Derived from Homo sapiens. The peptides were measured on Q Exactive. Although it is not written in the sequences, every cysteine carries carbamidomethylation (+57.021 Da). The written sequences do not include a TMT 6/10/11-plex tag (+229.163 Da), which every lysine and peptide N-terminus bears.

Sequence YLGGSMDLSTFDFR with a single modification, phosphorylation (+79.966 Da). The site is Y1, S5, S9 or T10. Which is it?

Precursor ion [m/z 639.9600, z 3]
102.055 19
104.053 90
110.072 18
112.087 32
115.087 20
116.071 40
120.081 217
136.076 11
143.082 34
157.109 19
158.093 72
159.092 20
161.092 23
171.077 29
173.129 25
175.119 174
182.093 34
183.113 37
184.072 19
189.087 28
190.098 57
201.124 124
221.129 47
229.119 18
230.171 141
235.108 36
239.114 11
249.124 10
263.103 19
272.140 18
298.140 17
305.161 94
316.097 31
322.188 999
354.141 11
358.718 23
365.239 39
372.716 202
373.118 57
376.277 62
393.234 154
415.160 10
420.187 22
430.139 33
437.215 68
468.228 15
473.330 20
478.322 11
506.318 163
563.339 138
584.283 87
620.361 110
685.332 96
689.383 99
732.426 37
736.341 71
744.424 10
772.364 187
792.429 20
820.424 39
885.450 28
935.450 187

b1 at 393.234, b2 at 506.318 and b3 at 563.339 can be matched with the modification on S5, but not with it on Y1. The observation of y6 at 772.364 and y7 at 885.450 is consistent with S5 and inconsistent with S9. S5 fits y5 at 685.332, y6 at 772.364 and y7 at 885.450; the alternative, T10, fails to. The site turns out to be S5: YLGGS(+79.97)MDLSTFDFR.

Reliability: 99%
Annotated peaks: {"175.119": "y1", "322.188": "y2", "437.215": "y3", "584.283": "y4", "685.332": "y5", "772.364": "y6", "885.450": "y7", "393.234": "b1", "506.318": "b2", "563.339": "b3", "620.361": "b4", "157.109": "y1-H2O", "158.093": "y1-NH3", "305.161": "y2-NH3", "420.187": "y3-NH3", "689.383": "b5-H3PO4", "820.424": "b6-H3PO4", "935.450": "b7-H3PO4", "365.239": "a1", "478.322": "a2", "161.092": "int ST-CO", "171.077": "int ST-H2O", "173.129": "int LS-CO", "183.113": "int LS-H2O", "189.087": "int ST", "201.124": "int LS", "221.129": "int TF-CO", "229.119": "int DL", "235.108": "int FD-CO", "249.124": "int TF", "263.103": "int FD", "104.053": "Imm-M", "112.087": "Imm-R-NH3", "120.081": "Imm-F", "136.076": "Imm-Y", "230.171": "whole tag"}